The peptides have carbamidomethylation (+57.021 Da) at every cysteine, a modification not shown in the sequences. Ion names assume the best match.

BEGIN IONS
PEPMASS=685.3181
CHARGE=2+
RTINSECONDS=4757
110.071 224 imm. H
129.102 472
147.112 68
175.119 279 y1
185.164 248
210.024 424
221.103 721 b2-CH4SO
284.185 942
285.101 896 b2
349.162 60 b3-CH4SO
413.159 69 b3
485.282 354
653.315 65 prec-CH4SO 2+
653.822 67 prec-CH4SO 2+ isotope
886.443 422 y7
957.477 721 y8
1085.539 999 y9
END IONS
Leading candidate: M[+15.9949]HQAYSNVFTR
Estimated probability: 90%
Mods: oxidation on M1 | Chemical formula: C59H88N18O18S | Error: -2.1 ppm | Explained intensity: 64%

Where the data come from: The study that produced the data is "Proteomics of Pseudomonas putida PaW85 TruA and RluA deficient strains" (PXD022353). Material from Pseudomonas putida KT2440 was analysed. Sample details: strain: PaW85 (KT2440 isogenic); material: whole cells; genotype: truA deletion; medium: M9 glucose + casamino acids; time: mid-log phase. Cleaved with trypsin. The instrument in this experiment was LTQ Orbitrap XL.